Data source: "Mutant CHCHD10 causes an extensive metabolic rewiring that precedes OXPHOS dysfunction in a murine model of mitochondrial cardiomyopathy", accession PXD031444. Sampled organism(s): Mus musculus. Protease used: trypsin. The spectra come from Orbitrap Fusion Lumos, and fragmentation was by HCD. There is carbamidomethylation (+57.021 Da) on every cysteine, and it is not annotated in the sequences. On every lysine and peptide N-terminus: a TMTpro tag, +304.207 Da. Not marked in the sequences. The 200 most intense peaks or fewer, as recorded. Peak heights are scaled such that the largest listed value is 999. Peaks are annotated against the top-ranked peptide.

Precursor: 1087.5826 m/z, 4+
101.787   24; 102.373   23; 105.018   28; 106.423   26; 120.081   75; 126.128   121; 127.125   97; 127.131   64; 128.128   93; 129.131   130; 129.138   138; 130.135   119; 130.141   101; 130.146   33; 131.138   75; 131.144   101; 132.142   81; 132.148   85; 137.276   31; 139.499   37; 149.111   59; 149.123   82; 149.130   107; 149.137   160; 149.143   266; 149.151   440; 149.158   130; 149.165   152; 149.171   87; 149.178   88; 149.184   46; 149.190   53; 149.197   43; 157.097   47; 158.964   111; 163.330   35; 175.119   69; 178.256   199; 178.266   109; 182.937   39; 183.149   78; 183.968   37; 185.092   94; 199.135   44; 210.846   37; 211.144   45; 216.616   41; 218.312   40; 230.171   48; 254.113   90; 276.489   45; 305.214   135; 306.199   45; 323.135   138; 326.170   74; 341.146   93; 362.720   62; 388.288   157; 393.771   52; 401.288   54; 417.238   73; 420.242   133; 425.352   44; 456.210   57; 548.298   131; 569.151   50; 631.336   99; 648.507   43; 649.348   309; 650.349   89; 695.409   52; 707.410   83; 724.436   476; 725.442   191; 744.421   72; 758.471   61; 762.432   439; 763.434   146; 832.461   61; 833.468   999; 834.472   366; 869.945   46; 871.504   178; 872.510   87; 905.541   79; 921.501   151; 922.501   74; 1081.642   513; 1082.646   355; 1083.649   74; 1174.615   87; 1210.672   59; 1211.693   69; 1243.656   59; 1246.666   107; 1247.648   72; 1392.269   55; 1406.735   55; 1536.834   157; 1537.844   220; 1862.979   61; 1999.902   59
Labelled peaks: 120.081 (imm F), 126.128 (reporter), 127.125 (reporter), 127.131 (reporter), 128.128 (reporter), 129.131 (reporter), 129.138 (reporter), 130.135 (reporter), 130.141 (reporter), 130.146 (reporter), 131.138 (reporter), 131.144 (reporter), 132.142 (reporter), 132.148 (reporter), 157.097 (PS-CO internal), 175.119 (y(1)), 183.149 (PL-CO internal), 185.092 (PS internal), 211.144 (PL internal), 305.214 (tag ion), 323.135 (NPE-H2O internal), 326.170 (PLD internal), 341.146 (NPE internal), 362.720 (y(6)^2), 401.288 (y(3)), 420.242 (b(1)), 456.210 (PTQE internal), 548.298 (b(2)), 631.336 (b(3)-H2O), 649.348 (b(3)), 650.349 (b(3) isotope), 695.409 (DFK internal), 707.410 (y(6)-NH3), 724.436 (y(6)), 725.442 (y(6) isotope), 744.421 (b(4)-H2O), 758.471 (KPLD internal), 762.432 (b(4)), 763.434 (b(4) isotope), 833.468 (b(5)), 834.472 (b(5) isotope), 871.504 (y(7)), 872.510 (y(7) isotope), 921.501 (PEDFK internal), 922.501 (PEDFK internal isotope), 1081.642 (y(9)), 1082.646 (y(9) isotope), 1083.649 (y(9) 2nd isotope), 1243.656 (b(17)^2), 1536.834 (y(13)), 1537.844 (y(13) isotope)
Peptide matches: {"DQTIAPSSSLFNPEDFKPLDPTQEPIFPPELLR": "90%"}
PTMs: only the fixed ones | Theoretical neutral mass: 4346.2971 Da | Intensity explained: 66% | Species: Mus musculus | Measured neutral mass: 4346.301 Da | Order not shown by the fragments: P6-K17, P18-D20, P21-E24, P25-I26, P28-E30